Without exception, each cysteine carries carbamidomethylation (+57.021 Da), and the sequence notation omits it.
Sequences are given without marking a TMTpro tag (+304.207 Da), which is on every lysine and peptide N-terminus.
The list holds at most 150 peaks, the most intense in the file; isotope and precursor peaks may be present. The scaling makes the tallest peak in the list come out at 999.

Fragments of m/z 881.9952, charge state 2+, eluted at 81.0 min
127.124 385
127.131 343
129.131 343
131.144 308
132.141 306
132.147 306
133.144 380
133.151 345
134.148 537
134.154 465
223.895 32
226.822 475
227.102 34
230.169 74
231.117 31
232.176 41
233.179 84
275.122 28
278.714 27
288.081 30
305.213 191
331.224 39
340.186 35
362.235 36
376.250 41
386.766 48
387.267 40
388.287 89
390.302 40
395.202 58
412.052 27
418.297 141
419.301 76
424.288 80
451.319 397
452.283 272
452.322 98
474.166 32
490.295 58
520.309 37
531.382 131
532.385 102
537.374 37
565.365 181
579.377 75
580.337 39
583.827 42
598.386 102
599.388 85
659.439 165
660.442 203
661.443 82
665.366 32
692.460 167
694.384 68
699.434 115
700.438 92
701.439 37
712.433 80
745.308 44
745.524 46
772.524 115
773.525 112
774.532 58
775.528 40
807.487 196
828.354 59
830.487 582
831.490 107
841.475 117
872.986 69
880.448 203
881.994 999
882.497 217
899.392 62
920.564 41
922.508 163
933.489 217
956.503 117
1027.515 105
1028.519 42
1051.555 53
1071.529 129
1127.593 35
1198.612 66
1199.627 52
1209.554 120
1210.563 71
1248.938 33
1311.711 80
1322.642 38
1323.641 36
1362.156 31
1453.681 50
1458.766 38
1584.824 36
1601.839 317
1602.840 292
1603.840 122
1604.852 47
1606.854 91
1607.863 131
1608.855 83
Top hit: FIFEN[+0.9840]DLQK (almost certain)
Modified residues: deamidation on N5 | Theoretical neutral mass: 1761.9798 Da | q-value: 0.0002 | Protein: Uncharacterized protein (Bd3296, Q6MI73) | Residues: 41-49 | Taxon: Bdellovibrio bacteriovorus | Neutral mass: 1761.976 Da
Assigned peaks:
* 127.124 = tag reporter
* 127.131 = tag reporter
* 129.131 = tag reporter
* 131.144 = tag reporter
* 132.141 = tag reporter
* 132.147 = tag reporter
* 133.144 = tag reporter
* 133.151 = tag reporter
* 134.148 = tag reporter
* 134.154 = tag reporter
* 305.213 = tag ion
* 424.288 = a1
* 451.319 = y1
* 452.283 = b1
* 452.322 = y1+i
* 537.374 = a2
* 565.365 = b2
* 579.377 = y2
* 692.460 = y3
* 712.433 = b3
* 807.487 = y4
* 841.475 = b4
* 872.986 = precursor-H2O^2
* 881.994 = precursor^2
* 882.497 = precursor^2+i
* 922.508 = y5
* 956.503 = b5
* 1051.555 = y6
* 1071.529 = b6
* 1311.711 = y8

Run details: Digestion: trypsin. Instrument for these spectra: Orbitrap Fusion Lumos.